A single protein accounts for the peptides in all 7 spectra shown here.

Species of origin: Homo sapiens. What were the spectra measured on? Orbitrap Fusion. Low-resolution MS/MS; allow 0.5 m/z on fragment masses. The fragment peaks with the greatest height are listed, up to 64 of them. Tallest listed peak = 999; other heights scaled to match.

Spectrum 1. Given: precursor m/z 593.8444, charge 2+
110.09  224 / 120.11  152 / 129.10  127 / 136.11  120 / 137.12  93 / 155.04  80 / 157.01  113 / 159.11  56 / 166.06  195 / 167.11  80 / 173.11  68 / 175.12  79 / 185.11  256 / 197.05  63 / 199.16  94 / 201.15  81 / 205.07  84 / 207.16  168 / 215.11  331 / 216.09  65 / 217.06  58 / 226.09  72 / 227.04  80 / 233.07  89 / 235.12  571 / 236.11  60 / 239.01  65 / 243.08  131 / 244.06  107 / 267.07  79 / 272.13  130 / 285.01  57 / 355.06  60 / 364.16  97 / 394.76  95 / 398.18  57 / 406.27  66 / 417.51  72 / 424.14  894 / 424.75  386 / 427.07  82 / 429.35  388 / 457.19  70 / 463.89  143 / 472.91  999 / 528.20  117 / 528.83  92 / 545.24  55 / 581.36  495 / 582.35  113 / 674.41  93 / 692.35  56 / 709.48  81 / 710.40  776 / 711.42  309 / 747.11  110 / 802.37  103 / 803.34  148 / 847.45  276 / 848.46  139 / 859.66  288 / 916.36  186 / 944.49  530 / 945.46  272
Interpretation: LEPHEGLLLR(+10.01) (prob. 99%)
Ion assignments: H immonium (110.09), y1 (185.11), a2 (215.11), b2-NH3 (226.09), b2 (243.08), y7++ (424.14), y8++ (472.91), y5 (581.36), y5 isotope (582.35), y6-H2O (692.35), y6 (710.40), y6 isotope (711.42), y7 (847.45), y7 isotope (848.46), y8 (944.49), y8 isotope (945.46)

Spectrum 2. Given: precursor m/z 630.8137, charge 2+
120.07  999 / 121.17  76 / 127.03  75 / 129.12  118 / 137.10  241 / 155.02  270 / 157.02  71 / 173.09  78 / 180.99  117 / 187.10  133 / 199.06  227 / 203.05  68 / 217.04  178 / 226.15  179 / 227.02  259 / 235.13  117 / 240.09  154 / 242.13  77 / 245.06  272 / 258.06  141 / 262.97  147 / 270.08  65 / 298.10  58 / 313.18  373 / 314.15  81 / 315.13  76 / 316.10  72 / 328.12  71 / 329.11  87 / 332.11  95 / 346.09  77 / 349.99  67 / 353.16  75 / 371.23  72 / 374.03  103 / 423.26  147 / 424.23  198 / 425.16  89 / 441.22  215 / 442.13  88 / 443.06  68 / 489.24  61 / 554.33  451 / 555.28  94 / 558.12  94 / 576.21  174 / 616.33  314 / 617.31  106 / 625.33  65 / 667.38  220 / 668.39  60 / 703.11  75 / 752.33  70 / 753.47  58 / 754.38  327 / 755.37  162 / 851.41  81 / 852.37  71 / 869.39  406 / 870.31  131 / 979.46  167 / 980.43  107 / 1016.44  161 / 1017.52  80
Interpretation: EDFDSLLQSAK(+8.01) (prob. 99%)
Ion assignments: F immonium (120.07), y1-H2O (137.10), y1 (155.02), a2 (217.04), y2 (226.15), b2-H2O (227.02), b2 (245.06), y3 (313.18), b3-H2O (374.03), y4-H2O (423.26), y4-NH3 (424.23), y4 (441.22), y4 isotope (442.13), b4-H2O (489.24), y5 (554.33), y5 isotope (555.28), b5-H2O (576.21), y6 (667.38), y6 isotope (668.39), y7 (754.38), y7 isotope (755.37), y8-H2O (851.41), y8 (869.39), y8 isotope (870.31), y9 (1016.44), y9 isotope (1017.52)

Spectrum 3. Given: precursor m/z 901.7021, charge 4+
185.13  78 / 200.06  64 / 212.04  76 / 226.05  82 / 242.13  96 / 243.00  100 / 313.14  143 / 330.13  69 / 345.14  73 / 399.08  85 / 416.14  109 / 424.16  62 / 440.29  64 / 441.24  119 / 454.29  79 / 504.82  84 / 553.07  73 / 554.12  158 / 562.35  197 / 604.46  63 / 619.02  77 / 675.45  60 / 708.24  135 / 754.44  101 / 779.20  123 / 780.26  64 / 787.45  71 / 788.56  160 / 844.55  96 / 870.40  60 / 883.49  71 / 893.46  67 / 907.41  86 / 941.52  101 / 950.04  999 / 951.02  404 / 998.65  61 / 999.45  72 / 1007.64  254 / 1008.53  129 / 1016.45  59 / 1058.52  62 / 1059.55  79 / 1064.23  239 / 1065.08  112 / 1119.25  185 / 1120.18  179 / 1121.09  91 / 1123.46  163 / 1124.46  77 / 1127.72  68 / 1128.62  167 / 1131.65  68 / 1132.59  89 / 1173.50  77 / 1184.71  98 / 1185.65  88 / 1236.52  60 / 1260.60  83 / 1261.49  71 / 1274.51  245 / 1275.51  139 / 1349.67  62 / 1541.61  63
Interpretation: NQK(+8.01)DDVAQTDLLQIDPNFGSK(+8.01)EDFDSLLQSAK(+8.01) (prob. 99%)
Ion assignments: y2 or b2-NH3 (226.05), b2 (243.00), y3 (313.14), y4-NH3 (424.16), y4 (441.24), b8++ (454.29), b9++ (504.82), b10++ (562.35), b12++ (675.45), b6 (708.24), y7 (754.44), b7 (779.20), b7 isotope (780.26), y15++ or b15-H2O++ (844.55), b8 (907.41), y17++ (950.04), y18++ (1007.64), y9 (1016.45), y19++ (1064.23), y20-H2O++ (1119.25), b10 (1123.46), b10 isotope (1124.46), y10 (1131.65), y21++ (1184.71), b11 (1236.52), y11 (1260.60), y11 isotope (1261.49), b12 (1349.67)

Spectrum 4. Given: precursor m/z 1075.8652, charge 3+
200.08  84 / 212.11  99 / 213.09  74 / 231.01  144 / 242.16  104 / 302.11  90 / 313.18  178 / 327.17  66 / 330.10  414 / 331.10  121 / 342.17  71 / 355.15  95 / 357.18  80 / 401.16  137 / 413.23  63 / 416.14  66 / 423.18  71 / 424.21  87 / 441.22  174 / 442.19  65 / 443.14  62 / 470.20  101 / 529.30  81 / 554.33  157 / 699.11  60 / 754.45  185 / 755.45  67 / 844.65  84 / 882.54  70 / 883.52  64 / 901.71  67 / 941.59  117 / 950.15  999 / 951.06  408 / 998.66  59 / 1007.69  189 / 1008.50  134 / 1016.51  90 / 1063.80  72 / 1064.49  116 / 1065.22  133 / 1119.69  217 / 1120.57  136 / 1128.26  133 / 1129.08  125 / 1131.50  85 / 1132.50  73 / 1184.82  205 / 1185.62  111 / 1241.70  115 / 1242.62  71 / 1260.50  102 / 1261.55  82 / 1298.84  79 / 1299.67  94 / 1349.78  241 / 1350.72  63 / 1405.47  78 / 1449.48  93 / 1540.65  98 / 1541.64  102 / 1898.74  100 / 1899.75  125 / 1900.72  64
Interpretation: DDVAQTDLLQIDPNFGSK(+8.01)EDFDSLLQSAK(+8.01) (prob. 99%)
Ion assignments: b2 (231.01), a3 (302.11), y3 (313.18), b3 (330.10), b4 (401.16), y4-H2O (423.18), y4-NH3 (424.21), y4 (441.22), y4 isotope (442.19), b5 (529.30), y5 (554.33), y12++ (699.11), y7 (754.45), y7 isotope (755.45), y15++ (844.65), y16++ (901.71), y17++ (950.15), y18++ (1007.69), y9 (1016.51), y19++ (1064.49), y20++ (1128.26), y10 (1131.50), y10 isotope (1132.50), y21++ (1184.82), y11 (1260.50), y11 isotope (1261.55), y23++ (1298.84), a12 (1299.67), y14 (1540.65), y14 isotope (1541.64)

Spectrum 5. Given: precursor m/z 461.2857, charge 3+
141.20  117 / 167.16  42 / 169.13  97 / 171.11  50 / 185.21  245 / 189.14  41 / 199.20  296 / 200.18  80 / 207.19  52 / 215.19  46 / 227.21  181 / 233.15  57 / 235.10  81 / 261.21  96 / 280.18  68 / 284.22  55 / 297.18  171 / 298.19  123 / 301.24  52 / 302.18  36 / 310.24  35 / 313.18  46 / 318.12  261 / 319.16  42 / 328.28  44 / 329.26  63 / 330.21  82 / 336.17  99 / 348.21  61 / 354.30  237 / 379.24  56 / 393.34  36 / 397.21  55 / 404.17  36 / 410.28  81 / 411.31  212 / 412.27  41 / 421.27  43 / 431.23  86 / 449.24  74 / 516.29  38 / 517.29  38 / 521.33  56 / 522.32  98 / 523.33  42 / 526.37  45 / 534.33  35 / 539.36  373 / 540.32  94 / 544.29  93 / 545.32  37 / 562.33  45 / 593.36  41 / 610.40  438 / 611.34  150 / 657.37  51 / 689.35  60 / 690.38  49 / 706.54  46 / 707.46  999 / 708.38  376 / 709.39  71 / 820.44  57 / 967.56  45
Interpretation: LLTSFLPAQLLR(+10.01) (prob. 99%)
Ion assignments: y1-H2O (167.16), y1 (185.21), a2 (199.20), b2 (227.21), y2-H2O (280.18), y2 (298.19), b3-H2O (310.24), b3 (328.28), b6-H2O++ (329.26), y6++ (354.30), y3-H2O (393.34), y3 (411.31), y3 isotope (412.27), y4-H2O (521.33), y4-NH3 (522.32), y4-NH3 isotope (523.33), y4 (539.36), y4 isotope (540.32), b5-H2O (544.29), b5-H2O isotope (545.32), b5 (562.33), y5-NH3 (593.36), y5 (610.40), y5 isotope (611.34), b6-H2O (657.37), y6 (707.46), y6 isotope (708.38), y8 (967.56)

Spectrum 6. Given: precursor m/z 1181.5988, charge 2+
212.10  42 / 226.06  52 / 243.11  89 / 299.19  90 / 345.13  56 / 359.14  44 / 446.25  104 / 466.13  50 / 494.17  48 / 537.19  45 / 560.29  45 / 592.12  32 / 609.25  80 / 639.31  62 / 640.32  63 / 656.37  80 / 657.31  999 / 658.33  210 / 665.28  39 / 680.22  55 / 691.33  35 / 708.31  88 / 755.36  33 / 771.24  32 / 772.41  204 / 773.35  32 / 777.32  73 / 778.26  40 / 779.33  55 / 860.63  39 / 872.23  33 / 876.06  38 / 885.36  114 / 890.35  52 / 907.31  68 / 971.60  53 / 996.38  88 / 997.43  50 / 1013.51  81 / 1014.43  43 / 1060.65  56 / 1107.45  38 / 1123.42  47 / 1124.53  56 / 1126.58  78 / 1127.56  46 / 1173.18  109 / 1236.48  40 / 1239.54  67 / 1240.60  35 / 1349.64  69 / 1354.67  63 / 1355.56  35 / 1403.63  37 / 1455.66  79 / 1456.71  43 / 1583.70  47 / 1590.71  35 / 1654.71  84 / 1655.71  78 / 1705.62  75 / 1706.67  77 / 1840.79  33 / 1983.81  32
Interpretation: NQK(+8.01)DDVAQTDLLQIDPNFGSK(+8.01) (prob. 99%)
Ion assignments: b2-NH3 (226.06), b2 (243.11), y3 (299.19), y4 (446.25), a4 (466.13), b4 (494.17), y5 (560.29), b5-NH3 (592.12), b5 (609.25), y6-H2O (639.31), y6-NH3 (640.32), y6 (657.31), y6 isotope (658.33), a6 (680.22), b6-NH3 (691.33), b6 (708.31), y7-NH3 (755.36), y7 (772.41), y7 isotope (773.35), b7 (779.33), y8 (885.36), b8-NH3 (890.35), b8 (907.31), y9-NH3 (996.38), y9-NH3 isotope (997.43), y9 (1013.51), y9 isotope (1014.43), y19++ (1060.65), b10 (1123.42), y20++ (1124.53), y10 (1126.58), y10 isotope (1127.56), b11 (1236.48), y11 (1239.54), y11 isotope (1240.60), b12 (1349.64), y12 (1354.67), y12 isotope (1355.56), y13 (1455.66), y13 isotope (1456.71), y14 (1583.70), b14 (1590.71), y15 (1654.71), y15 isotope (1655.71), y18 (1983.81)

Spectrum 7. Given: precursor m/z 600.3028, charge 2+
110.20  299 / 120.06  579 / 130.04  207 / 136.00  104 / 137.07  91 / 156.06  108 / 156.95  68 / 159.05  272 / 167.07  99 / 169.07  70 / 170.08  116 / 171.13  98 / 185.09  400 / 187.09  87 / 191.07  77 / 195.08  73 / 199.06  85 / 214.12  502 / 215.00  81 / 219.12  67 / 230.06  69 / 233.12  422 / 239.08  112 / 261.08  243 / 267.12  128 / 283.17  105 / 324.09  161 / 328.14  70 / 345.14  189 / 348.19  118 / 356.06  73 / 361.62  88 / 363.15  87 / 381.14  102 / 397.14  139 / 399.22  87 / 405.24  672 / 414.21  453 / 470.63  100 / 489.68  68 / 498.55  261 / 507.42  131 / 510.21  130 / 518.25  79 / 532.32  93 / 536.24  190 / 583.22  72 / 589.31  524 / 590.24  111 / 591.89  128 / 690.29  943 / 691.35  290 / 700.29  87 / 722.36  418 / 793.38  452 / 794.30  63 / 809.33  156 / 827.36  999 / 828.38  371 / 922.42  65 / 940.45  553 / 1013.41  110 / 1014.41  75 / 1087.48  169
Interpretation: WWHTGALYR(+10.01) (prob. 99%)
Ion assignments: H immonium (110.20), Y immonium (136.00), y1-H2O (167.07), y1 (185.09), a2 (345.14), y2 (348.19), b2-NH3 (356.06), y7++ (414.21), y8++ (507.42), b3 (510.21), y4 (532.32), a4 (583.22), y5 (589.31), y5 isotope (590.24), y6 (690.29), y6 isotope (691.35), y7-H2O (809.33), y7 (827.36), y7 isotope (828.38), y8 (1013.41), y8 isotope (1014.41)

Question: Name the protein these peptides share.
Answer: Amino acid transporter heavy chain SLC3A2 (SLC3A2, P08195).

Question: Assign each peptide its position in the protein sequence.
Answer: WWHTGALYR (218-226), NQKDDVAQTDLLQIDPNFGSK (267-287), NQKDDVAQTDLLQIDPNFGSKEDFDSLLQSAK (267-298), DDVAQTDLLQIDPNFGSKEDFDSLLQSAK (270-298), EDFDSLLQSAK (288-298), LLTSFLPAQLLR (440-451), LEPHEGLLLR (616-625).

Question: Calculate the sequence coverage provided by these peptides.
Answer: 63 of 630 residues covered (10%).